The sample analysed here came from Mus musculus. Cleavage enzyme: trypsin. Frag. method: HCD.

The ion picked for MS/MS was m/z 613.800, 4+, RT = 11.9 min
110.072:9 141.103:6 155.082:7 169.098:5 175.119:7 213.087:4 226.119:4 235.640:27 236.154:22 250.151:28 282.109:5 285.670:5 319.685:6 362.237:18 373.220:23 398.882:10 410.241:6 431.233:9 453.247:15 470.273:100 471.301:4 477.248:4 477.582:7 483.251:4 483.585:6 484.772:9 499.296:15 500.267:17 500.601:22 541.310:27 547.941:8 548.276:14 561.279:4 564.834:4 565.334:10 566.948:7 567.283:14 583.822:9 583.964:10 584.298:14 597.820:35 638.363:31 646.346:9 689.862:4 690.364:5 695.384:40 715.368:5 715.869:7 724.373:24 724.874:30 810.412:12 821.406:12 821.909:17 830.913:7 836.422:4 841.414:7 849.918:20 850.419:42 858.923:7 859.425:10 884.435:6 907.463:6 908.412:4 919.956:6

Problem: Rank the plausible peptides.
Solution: [+304.2071]-GHAGGQRPEPSS[+79.9663]PDGPAPPTR
Confidence in the match: 0.95

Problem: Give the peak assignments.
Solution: 110.072 immonium H; 141.103 int. PA-CO; 155.082 int. GP; 169.098 int. PA; 175.119 y1; 213.087 int. PD; 226.119 int. GPA; 235.640 y4^2; 250.151 b2^2; 285.670 b3^2; 319.685 y6^2; 362.237 b1; 373.220 y3; 398.882 b9^3; 431.233 b10^3; 453.247 y4-NH3; 470.273 y4; 471.301 a2; 484.772 b7^2; 499.296 b2; 541.310 y5; 597.820 b9^2; 638.363 y6; 646.346 b10^2; 689.862 b11^2; 690.364 b11^2 13C; 695.384 y7; 724.373 b12-H3PO4^2; 724.874 b12-H3PO4^2 13C; 810.412 y8; 858.923 b15-H3PO4^2; 859.425 b15-H3PO4^2 13C; 907.463 y9